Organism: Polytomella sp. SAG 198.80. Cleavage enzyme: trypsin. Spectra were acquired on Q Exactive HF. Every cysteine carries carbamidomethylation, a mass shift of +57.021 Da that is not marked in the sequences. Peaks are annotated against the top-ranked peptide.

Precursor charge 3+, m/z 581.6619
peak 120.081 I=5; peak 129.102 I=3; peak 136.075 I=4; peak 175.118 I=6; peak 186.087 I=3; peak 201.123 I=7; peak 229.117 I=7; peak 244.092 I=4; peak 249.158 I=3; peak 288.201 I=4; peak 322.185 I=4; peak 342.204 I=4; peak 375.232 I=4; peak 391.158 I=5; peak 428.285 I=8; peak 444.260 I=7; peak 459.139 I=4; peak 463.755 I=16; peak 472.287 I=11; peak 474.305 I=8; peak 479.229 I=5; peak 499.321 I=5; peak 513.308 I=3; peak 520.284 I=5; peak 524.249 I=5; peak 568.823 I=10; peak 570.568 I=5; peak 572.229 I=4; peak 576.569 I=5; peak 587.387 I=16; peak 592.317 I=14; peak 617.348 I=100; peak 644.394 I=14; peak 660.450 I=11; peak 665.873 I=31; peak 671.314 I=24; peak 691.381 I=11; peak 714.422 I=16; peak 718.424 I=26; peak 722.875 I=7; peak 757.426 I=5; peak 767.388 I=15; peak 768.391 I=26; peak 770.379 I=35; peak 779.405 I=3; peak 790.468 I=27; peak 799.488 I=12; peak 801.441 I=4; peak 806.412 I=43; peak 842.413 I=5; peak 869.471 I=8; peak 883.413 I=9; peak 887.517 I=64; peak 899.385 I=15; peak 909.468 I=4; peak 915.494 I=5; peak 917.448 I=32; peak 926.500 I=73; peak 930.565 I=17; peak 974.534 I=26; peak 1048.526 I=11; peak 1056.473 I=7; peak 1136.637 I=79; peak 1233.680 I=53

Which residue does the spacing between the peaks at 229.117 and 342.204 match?
The gap amounts to 113.087; the matching residue is leucine or isoleucine (L/I) at residue mass 113.084.

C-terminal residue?
Arginine, i.e. R.

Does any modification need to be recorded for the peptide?
No reportable modification.

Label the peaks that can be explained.
y1 (175.118), y3 (375.232), y4 (472.287), y6 (714.422), y8 (926.500), y8²⁺ (463.755), y10 (1136.637), y10²⁺ (568.823), y11 (1233.680), y11²⁺ (617.348), y12²⁺ (665.873), b2 (229.117), b3 (342.204), y8-NH3 (909.468), a2 (201.123)

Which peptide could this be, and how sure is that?
LDIAPPPLPDNKPLSR
ID confidence: almost certain

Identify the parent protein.
Ribosomal protein L10e/L16 domain-containing protein (PPAR00522_LOCUS6591, A0A7S0URT7, Polytomella parva), residues 119 to 134.

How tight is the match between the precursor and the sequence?
Using the theoretical m/z of 581.6648, one obtains an error of -5.0 ppm.

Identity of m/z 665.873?
Assignment for m/z 665.873: y12²⁺, i.e. the last 12 residues (PPPLPDNKPLSR), charge 2+.

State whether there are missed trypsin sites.
No site was missed.